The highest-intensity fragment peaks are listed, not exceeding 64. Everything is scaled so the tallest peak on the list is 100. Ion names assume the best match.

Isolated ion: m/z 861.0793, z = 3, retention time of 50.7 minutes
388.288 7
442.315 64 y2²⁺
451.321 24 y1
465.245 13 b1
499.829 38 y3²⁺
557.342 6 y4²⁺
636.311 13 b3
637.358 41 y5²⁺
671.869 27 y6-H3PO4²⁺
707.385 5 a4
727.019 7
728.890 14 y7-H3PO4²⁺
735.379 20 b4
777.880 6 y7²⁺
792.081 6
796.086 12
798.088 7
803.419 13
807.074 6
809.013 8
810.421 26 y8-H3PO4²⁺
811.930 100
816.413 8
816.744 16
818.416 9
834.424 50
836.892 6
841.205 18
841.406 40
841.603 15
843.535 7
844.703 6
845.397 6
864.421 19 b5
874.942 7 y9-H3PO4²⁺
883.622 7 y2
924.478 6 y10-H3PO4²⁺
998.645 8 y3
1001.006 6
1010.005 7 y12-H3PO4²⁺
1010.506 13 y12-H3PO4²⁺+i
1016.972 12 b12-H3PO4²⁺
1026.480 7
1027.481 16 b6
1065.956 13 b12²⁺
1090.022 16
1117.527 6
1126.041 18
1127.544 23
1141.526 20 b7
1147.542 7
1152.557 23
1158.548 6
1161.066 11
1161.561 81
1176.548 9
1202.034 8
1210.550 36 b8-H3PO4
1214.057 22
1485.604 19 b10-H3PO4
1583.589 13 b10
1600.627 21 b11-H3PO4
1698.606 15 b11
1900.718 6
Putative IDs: {"[+304.2071]-C[+57.0215]GNVEYNS[+79.9663]C[+57.0215]DDK[+304.2071]K[+304.2071]": "99%"}
Molecular formula: C86[13C]21H173N22[15N]6O38PS2
Error: -0.4 ppm
Explained intensity: 47%
Backbone bonds with an ion: 11 of 12
Species: Plasmodium falciparum
Order taken from the database: G2-N3

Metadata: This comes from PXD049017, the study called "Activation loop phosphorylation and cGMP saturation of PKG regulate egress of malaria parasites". The sample under study is from Plasmodium falciparum 3D7. Saponin-lysed schizonts, urea extraction, LysC/trypsin digestion, TMTpro 18-plex labelling, SMOAC (TiO2 and Fe-NTA) phosphopeptide enrichment, high-pH reversed-phase fractionation; nanoLC on 50 cm EASY-Spray column, Orbitrap DDA with HCD MS2 and SPS MS3. Experimental condition: strain: 3D7; material: schizonts; treatment: compound 2 for 2 h then washout for 15 min; extract: phosphopeptides (SMOAC TiO2 and Fe-NTA), high pH reversed-phase fraction; tmt mix: PKG-GFP control, pkg T695A and pkg T695E lines (rapamycin treated), 3 biological x 2 technical replicates; fraction: 4. Proteins were proteolysed with trypsin. Fragment spectra were generated by CID and measured on Orbitrap Eclipse.